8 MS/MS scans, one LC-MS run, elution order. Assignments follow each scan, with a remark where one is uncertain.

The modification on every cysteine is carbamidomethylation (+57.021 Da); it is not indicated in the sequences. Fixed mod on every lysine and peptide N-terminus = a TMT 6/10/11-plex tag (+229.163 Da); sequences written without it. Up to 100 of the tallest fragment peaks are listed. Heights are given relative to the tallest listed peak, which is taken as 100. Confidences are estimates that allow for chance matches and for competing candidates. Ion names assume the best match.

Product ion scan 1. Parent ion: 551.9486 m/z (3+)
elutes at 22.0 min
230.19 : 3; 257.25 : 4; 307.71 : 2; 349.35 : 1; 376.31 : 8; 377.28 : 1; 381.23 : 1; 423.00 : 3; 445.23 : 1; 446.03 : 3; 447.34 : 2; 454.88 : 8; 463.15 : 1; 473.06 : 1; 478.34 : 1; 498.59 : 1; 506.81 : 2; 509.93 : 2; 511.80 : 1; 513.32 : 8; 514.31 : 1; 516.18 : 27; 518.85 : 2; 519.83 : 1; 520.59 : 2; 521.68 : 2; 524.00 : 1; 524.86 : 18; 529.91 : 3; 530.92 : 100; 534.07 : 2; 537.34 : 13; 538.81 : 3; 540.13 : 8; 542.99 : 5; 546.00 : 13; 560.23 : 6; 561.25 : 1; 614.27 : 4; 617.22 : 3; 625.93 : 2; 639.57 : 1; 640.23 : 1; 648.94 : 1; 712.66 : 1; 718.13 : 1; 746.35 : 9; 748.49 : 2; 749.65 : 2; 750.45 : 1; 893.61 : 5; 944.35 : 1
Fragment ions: 376.31: y1 +K | 513.32: y2 +H | 257.25: y2++ | 614.27: y3 +T | 307.71: y3++ | 454.88: y5++ +FM[+15.9949] | 560.23: b3 +SQN[+0.9840] | 617.22: b4 +G | 746.35: b5 +E | 447.34: b6++ +F | 538.81: y7-H2O++ | 546.00: parent-H2O+++ | 377.28: y1 isotope | 514.31: y2 isotope | 561.25: b3 isotope
Call: SQN[+0.9840]GEFM[+15.9949]THK (very likely)

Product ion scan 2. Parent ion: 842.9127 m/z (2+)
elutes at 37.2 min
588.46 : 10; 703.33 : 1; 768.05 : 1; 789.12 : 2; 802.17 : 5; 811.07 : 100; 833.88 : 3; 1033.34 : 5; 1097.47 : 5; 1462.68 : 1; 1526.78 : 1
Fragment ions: 588.46: y5 | 703.33: y6 +D | 1097.47: b8 | 1033.34: y9-NH3 | 833.88: parent-H2O++
Call: SGFNAM[+15.9949]EDAQTLR (toss-up)

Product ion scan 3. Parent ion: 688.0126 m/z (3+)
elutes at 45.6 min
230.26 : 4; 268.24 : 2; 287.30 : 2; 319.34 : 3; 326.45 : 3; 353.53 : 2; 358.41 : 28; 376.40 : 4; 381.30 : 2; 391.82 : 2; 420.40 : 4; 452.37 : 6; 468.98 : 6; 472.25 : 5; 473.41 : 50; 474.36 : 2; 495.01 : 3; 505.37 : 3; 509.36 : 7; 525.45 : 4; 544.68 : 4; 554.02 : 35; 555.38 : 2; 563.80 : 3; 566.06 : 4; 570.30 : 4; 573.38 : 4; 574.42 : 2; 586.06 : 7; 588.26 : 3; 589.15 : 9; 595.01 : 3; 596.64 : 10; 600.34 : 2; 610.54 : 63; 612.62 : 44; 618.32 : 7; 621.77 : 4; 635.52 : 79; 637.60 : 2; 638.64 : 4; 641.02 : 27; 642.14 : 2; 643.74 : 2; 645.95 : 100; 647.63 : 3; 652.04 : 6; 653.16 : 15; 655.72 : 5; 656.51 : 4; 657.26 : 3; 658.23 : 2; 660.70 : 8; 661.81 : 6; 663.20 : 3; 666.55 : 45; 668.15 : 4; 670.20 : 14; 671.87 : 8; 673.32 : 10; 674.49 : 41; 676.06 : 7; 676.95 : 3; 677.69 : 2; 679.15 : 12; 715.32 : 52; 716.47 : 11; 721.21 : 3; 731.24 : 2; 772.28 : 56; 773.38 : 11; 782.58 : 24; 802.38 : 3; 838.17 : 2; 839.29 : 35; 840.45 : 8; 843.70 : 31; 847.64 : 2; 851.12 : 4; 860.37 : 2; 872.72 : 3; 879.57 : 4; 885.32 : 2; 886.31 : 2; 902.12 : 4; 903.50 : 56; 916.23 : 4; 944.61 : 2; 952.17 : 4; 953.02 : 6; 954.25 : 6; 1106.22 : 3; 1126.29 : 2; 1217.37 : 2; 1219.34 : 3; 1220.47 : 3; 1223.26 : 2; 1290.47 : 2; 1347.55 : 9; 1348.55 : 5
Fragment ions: 618.32: y6 | 715.32: y7 +P | 358.41: y7++ | 772.28: y8 +G | 563.80: y12++ | 612.62: y13++ +P | 641.02: y14++ +G | 782.58: b6 | 839.29: b7 +G | 554.02: b10++ +PP[+15.9949]G | 610.54: b11++ +L | 1290.47: b12 +A | 645.95: b12++ | 1347.55: b13 +G | 674.49: b13++ | 716.47: y7 isotope | 773.38: y8 isotope | 840.45: b7 isotope | 1348.55: b13 isotope
Call: GPP[+15.9949]GPMGPP[+15.9949]GLAGPP[+15.9949]GESGR (toss-up); alternatively GPPGPM[+15.9949]GPP[+15.9949]GLAGPP[+15.9949]GESGR (long shot)
The doubt is over which residue is modified.

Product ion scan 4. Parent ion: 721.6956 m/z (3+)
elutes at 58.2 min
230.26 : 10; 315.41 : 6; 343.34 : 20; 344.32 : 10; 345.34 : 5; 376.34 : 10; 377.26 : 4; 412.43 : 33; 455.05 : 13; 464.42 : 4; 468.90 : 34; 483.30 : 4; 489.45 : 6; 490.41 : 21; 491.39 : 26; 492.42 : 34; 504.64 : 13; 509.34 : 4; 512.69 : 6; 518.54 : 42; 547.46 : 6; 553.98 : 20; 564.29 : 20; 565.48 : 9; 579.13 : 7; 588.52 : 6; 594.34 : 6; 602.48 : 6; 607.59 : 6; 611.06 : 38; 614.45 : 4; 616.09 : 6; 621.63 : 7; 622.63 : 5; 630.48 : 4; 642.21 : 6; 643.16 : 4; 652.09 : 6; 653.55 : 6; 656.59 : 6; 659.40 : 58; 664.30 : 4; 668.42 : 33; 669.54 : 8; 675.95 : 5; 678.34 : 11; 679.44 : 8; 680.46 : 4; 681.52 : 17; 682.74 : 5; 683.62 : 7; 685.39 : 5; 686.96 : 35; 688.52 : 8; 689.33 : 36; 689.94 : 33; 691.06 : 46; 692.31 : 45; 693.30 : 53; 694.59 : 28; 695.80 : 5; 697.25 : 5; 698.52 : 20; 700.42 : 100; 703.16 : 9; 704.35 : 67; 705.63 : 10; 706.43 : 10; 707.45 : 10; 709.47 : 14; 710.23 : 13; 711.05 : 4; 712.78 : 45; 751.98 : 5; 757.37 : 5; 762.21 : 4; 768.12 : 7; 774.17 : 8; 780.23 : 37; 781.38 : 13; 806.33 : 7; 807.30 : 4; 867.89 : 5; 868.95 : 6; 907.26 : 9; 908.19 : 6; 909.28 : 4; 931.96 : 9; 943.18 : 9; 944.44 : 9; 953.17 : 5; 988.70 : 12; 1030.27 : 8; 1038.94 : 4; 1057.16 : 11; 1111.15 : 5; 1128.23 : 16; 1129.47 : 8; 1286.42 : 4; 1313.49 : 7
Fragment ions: 780.23: y6 | 943.18: y7 +Y | 614.45: y10++ +VAN | 594.34: b3 +NLH | 412.43: b6++ +GGD | 468.90: b7++ +L | 518.54: b8++ +V | 553.98: b9++ +A | 611.06: b10++ +N | 692.31: b11++ +Y | 944.44: b15++ | 781.38: y6 isotope
Call: NLHGGDLVANYPYDETR (near certain)

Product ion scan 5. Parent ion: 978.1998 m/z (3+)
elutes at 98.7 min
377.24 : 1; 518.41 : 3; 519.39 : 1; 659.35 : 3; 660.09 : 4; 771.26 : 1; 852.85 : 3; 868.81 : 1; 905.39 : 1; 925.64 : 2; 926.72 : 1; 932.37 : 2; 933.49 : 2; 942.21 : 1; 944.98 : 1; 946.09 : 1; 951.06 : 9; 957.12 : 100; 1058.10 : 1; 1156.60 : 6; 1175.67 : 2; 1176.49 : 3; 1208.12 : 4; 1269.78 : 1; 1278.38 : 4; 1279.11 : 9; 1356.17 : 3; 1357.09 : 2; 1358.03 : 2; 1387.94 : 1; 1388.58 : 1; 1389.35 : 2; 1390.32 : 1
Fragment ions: 518.41: y3 +AAK | 659.35: y8++ | 932.37: y14++ | 1156.60: y18++ | 1278.38: y20++ +PF | 1208.12: b18++ | 1279.11: b20++ +AA | 519.39: y3 isotope
Call: M[+15.9949]PFPVNHGASSEDTLLKDAAK picked at isotope +1 (toss-up); alternatively M[+15.9949]PFPVN[+0.9840]HGASSEDTLLKDAAK (long shot)
Either deamidation, or the instrument picked a heavier isotope.

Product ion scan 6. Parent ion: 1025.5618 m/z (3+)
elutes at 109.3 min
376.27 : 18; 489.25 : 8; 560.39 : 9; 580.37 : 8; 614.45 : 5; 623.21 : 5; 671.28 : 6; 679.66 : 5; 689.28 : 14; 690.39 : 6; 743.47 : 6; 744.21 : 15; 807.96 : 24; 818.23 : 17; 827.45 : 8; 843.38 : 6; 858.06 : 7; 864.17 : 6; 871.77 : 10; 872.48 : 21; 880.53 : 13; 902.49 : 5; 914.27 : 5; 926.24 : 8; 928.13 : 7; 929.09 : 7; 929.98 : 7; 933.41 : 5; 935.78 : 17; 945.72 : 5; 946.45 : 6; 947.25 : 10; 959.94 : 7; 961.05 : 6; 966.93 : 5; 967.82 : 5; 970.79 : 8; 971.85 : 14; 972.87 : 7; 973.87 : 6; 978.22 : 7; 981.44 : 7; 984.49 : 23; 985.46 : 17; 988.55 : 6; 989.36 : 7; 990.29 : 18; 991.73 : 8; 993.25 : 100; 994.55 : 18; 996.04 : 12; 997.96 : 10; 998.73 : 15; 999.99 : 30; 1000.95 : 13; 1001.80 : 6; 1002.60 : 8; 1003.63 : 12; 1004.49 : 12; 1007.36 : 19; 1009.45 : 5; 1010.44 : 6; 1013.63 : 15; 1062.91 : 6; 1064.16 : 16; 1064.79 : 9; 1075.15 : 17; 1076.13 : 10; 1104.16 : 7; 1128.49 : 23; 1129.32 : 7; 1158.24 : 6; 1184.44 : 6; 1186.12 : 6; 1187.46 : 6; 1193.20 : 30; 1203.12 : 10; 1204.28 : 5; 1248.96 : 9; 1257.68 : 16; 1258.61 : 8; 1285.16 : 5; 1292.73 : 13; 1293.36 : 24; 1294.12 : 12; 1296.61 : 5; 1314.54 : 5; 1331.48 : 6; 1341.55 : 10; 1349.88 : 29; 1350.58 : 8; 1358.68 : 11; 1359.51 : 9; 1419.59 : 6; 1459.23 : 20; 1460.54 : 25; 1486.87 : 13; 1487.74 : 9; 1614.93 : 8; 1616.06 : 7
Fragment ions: 376.27: y1 +K | 489.25: y2 +L | 560.39: y3 +A | 689.28: y4 +E | 818.23: y5 +E | 946.45: y6 +Q | 1331.48: y9 +QQE | 1187.46: y18++ | 623.21: b7++ | 1358.68: b8 +L | 1486.87: b9 +Q | 1614.93: b10 +Q | 807.96: b10++ | 871.77: b11++ +Q | 935.78: b12++ +Q | 999.99: b13++ +Q | 1064.79: b14++ +E | 1128.49: b15++ +Q | 1193.20: b16++ +E | 1257.68: b17++ +E | 1293.36: b18++ +A | 1349.88: b19++ +L | 671.28: y4-H2O | 1314.54: y9-NH3 | 690.39: y4 isotope | 1359.51: b8 isotope | 1487.74: b9 isotope | 1616.06: b10 isotope
Call: LKEAEESLQQQQQEQEEALK picked at isotope +1 (near certain)

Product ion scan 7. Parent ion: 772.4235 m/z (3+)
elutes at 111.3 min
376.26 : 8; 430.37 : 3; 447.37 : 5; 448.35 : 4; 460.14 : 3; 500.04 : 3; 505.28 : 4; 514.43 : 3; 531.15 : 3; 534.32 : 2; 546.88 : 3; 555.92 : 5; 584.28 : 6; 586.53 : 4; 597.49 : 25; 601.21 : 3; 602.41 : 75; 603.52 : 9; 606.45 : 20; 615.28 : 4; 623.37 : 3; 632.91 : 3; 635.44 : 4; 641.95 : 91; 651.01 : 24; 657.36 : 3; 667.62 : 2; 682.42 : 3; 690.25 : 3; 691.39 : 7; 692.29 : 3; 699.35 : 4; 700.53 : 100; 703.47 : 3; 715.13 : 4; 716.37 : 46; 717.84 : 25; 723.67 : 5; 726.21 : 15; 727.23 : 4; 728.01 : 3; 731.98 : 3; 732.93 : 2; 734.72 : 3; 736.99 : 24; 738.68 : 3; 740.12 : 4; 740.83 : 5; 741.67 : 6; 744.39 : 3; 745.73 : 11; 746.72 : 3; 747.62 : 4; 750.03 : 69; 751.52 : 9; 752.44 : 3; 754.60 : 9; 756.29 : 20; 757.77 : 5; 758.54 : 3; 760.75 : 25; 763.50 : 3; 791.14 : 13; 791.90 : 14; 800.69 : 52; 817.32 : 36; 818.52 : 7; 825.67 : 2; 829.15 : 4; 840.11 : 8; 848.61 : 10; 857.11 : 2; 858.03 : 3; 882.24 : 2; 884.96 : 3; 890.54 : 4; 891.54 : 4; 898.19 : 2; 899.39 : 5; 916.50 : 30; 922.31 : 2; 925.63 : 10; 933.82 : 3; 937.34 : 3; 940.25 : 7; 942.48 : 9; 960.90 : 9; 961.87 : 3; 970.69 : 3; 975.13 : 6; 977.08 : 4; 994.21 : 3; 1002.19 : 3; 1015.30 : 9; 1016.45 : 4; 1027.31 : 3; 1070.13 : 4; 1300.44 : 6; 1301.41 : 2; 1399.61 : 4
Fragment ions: 505.28: y2 +KE | 602.41: y3 +P | 716.37: y4 +N | 817.32: y5 +T | 916.50: y6 +V | 1015.30: y7 +V | 430.37: b2 +LS | 690.25: b4 +PY | 651.01: b10++ | 1399.61: b11 +V | 700.53: b11++ | 750.03: b12++ +V | 800.69: b13++ +T | 606.45: b9-H2O++ | 641.95: b10-H2O++ | 848.61: b14-H2O++ | 791.90: b13-H2O++ or b13-NH3++ | 603.52: y3 isotope | 1016.45: y7 isotope
Call: LSPYSYSTTAVVTNPKE (near certain)

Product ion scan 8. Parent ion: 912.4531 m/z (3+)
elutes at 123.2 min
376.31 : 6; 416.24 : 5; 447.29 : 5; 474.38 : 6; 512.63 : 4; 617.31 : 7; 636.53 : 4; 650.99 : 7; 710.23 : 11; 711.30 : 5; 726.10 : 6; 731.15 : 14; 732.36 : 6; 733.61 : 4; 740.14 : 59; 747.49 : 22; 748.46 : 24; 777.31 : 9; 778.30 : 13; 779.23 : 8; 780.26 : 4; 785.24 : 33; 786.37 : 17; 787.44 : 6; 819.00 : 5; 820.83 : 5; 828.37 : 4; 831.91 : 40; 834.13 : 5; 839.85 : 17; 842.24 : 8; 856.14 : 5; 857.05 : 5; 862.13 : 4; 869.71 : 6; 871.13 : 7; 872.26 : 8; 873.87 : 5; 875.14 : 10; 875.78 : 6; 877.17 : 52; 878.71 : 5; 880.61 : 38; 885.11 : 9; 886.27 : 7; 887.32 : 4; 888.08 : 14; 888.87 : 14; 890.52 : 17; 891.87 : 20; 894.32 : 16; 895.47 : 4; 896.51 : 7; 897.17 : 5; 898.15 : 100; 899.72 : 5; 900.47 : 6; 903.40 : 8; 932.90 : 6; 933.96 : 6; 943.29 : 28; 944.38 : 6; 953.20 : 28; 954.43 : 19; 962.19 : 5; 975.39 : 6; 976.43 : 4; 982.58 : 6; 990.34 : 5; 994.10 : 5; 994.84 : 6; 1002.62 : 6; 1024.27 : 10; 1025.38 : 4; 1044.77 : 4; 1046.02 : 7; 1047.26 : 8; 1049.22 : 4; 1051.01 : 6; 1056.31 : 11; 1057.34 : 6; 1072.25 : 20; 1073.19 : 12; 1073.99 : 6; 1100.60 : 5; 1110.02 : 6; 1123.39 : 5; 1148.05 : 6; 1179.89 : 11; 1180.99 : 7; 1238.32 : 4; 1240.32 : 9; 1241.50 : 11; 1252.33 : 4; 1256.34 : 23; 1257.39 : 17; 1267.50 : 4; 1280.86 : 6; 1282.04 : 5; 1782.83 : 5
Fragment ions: 785.24: y8 | 856.14: y9 +A | 953.20: y10 +P | 1024.27: y11 +A | 740.14: y15++ | 831.91: y17++ +PS | 888.87: y18++ +L | 1072.25: b8 | 1256.34: b10 +PS | 891.87: b15++ | 975.39: b17++ +PA | 1238.32: b10-H2O | 731.15: y15-NH3++ or y15-H2O++ | 786.37: y8 isotope | 1025.38: y11 isotope | 1073.19: b8 isotope | 1257.39: b10 isotope
Call: AAEM[+15.9949]VPDLPSPPMEAPAPASNPSGR picked at isotope +1 (long shot); alternatively AAEMVPDLP[+15.9949]SPPMEAPAPASNPSGR picked at isotope +1 (long shot); alternatively AAEMVPDLPSPPM[+15.9949]EAPAPASNPSGR picked at isotope +1 (long shot); alternatively AAEMVPDLPSPP[+15.9949]MEAPAPASNPSGR picked at isotope +1 (long shot)
The doubt is over which residue is modified.

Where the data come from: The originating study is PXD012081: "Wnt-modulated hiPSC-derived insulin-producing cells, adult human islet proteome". Sample organism: Homo sapiens. Sample details: run type: fraction series; material: hiPSC-derived pancreatic endocrine cells and adult pancreatic islets (mixed in TMT pool); extract: basic pH reversed-phase peptide fraction. enzyme=trypsin. Instrument: Orbitrap Fusion (fragmentation by CID). Fragments were measured at unit resolution, so match them within 0.5 m/z.